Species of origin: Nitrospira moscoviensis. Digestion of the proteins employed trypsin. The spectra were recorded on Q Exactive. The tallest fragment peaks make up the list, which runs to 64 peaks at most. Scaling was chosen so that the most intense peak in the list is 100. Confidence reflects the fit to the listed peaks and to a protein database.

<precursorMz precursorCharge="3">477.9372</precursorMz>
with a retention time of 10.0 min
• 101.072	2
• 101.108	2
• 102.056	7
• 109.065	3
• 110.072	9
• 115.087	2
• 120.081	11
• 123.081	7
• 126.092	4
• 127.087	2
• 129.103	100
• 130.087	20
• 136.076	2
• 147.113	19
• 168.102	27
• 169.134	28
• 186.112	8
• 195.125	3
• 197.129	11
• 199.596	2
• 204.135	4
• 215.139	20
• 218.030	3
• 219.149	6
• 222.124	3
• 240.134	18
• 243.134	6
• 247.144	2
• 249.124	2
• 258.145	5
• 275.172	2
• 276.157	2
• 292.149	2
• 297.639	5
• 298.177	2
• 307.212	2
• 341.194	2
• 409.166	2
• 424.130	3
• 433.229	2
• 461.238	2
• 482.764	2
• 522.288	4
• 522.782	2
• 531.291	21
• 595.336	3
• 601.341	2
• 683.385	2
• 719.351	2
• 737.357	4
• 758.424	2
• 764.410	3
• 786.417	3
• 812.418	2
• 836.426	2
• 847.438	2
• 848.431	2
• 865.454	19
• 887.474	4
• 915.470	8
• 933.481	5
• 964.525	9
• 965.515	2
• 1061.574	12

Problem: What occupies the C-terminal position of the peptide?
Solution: Lysine (K).

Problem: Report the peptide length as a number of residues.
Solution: 13 residues.

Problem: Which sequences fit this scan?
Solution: LEKPVTFRGGAEK
Conf.: 0.99

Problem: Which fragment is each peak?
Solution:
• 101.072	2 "unassigned"
• 101.108	2 "imm K"
• 102.056	7 "imm E"
• 109.065	3 "unassigned"
• 110.072	9 "unassigned"
• 115.087	2 "unassigned"
• 120.081	11 "imm F"
• 123.081	7 "unassigned"
• 126.092	4 "unassigned"
• 127.087	2 "unassigned"
• 129.103	100 "y1-H2O"
• 130.087	20 "y1-NH3"
• 136.076	2 "unassigned"
• 147.113	19 "y1"
• 168.102	27 "unassigned"
• 169.134	28 "unassigned"
• 186.112	8 "unassigned"
• 195.125	3 "unassigned"
• 197.129	11 "unassigned"
• 199.596	2 "unassigned"
• 204.135	4 "unassigned"
• 215.139	20 "a2"
• 218.030	3 "unassigned"
• 219.149	6 "unassigned"
• 222.124	3 "unassigned"
• 240.134	18 "unassigned"
• 243.134	6 "b2"
• 247.144	2 "unassigned"
• 249.124	2 "unassigned"
• 258.145	5 "y2-H2O"
• 275.172	2 "b5-H2O^2+"
• 276.157	2 "y2"
• 292.149	2 "unassigned"
• 297.639	5 "unassigned"
• 298.177	2 "internal-PVT"
• 307.212	2 "unassigned"
• 341.194	2 "unassigned"
• 409.166	2 "unassigned"
• 424.130	3 "unassigned"
• 433.229	2 "y8^2+"
• 461.238	2 "y5"
• 482.764	2 "y9^2+"
• 522.288	4 "y10-H2O^2+"
• 522.782	2 "y10-NH3^2+"
• 531.291	21 "y10^2+"
• 595.336	3 "y11^2+"
• 601.341	2 "unassigned"
• 683.385	2 "unassigned"
• 719.351	2 "unassigned"
• 737.357	4 "unassigned"
• 758.424	2 "unassigned"
• 764.410	3 "y7"
• 786.417	3 "unassigned"
• 812.418	2 "unassigned"
• 836.426	2 "unassigned"
• 847.438	2 "y8-H2O"
• 848.431	2 "y8-NH3"
• 865.454	19 "y8"
• 887.474	4 "unassigned"
• 915.470	8 "unassigned"
• 933.481	5 "unassigned"
• 964.525	9 "y9"
• 965.515	2 "unassigned"
• 1061.574	12 "y10"

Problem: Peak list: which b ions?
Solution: b2.